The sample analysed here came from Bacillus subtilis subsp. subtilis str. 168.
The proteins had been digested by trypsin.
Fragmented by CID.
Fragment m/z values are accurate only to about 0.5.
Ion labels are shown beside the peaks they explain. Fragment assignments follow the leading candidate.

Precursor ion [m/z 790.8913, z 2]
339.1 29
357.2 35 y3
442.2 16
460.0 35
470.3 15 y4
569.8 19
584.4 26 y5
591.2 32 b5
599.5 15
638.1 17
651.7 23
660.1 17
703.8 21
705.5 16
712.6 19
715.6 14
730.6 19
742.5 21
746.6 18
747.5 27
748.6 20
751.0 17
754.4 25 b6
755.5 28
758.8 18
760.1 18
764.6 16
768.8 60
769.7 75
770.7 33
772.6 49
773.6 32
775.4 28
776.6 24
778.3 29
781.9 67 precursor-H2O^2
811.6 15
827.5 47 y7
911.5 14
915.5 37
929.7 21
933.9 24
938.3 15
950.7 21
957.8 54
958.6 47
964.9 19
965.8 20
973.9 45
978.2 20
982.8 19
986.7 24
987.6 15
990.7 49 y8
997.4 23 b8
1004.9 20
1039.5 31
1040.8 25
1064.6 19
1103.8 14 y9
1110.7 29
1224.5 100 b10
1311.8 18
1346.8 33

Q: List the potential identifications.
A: (+43.01)-MSSELYGWNLPLK [0.90]

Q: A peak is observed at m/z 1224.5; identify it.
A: That peak, m/z 1224.5, is b10: the first 10 residues (MSSELYGWNL), charge 1+.